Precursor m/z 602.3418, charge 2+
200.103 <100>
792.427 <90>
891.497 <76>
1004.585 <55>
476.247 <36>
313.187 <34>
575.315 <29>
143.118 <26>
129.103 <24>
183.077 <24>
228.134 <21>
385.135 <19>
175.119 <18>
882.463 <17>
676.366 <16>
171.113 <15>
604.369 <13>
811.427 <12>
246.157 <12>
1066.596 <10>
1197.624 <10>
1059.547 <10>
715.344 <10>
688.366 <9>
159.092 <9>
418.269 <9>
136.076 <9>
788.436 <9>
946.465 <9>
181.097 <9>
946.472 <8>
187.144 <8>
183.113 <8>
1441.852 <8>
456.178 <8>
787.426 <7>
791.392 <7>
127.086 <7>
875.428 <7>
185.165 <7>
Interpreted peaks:
* 418.269 = y4
* 604.369 = y6 +SV
* 792.427 = y8 +GM
* 891.497 = y9 +V
* 1004.585 = y10 +I
* 200.103 = b2 +AQ
* 313.187 = b3 +I
* 129.103 = y1-H2O
* 183.077 = b2-NH3
Rank 1: AQIVGMSVGTLK - high
Modifications: none | Formula: C52H94N14O16S | Precursor error: -0.2 ppm | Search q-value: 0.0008 | Residues whose order the peaks leave open: A1-Q2, G5-M6, S7-V8, G9-K12

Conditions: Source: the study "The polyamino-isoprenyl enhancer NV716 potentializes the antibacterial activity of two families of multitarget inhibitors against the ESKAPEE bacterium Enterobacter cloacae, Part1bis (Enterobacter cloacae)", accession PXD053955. Sample organism: Enterobacter cloacae. Cells treated overnight with probe plus NV716 were bead-lysed, clicked to desthiobiotin-PEG3-azide and enriched on streptavidin. Proteins ran briefly into a NuPAGE gel and were trypsin digested. LC-MS/MS ran on a Q Exactive Plus with HCD, label-free quantification. Sample conditions: strain: ATCC 23355; material: cell lysate; extract: streptavidin enrichment of click-labelled proteins. Proteins were cut into peptides with trypsin. MS used: Q Exactive Plus. Multiply charged fragments may be listed at their singly charged m/z, since the data were charge-deconvoluted.